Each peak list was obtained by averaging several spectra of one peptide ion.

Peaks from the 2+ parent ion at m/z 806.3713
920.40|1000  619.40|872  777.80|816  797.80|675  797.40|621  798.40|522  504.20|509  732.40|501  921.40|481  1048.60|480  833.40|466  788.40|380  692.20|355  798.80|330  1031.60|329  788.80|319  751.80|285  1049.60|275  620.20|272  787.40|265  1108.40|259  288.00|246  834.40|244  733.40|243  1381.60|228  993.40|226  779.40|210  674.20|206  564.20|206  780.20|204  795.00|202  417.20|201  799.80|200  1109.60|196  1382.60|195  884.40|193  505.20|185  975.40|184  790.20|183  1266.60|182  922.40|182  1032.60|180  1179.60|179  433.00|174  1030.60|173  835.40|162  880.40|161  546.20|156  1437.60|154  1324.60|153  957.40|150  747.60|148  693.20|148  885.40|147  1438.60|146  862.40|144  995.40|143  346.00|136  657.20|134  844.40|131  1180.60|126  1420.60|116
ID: VMDSMQSTLDSEIR, 0.99
Explained intensity: 59%
Annotation: b3 (346.00), y3 (417.20), b4 (433.00), y4 (504.20), y4 13C (505.20), b5-H2O (546.20), b5 (564.20), y5 (619.40), b6-H2O (674.20), b6 (692.20), b6 13C (693.20), y6 (732.40), y6 13C (733.40), b7 (779.40), precursor-H2O^2 (797.80), y7 (833.40), y7 13C (834.40), b8 (880.40), y8 (920.40), y8 13C (921.40), b9-H2O (975.40), b9 (993.40), y9 (1048.60), y9 13C (1049.60), b10 (1108.40), b10 13C (1109.60), y10 (1179.60), y10 13C (1180.60), y11 (1266.60), b12 (1324.60), y12 (1381.60), y12 13C (1382.60), b13-NH3 (1420.60), b13 (1437.60), b13 13C (1438.60)

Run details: The specimen is from Danio rerio. Precursor fragmentation: CID. Expect fragment mass errors of up to 0.5 m/z.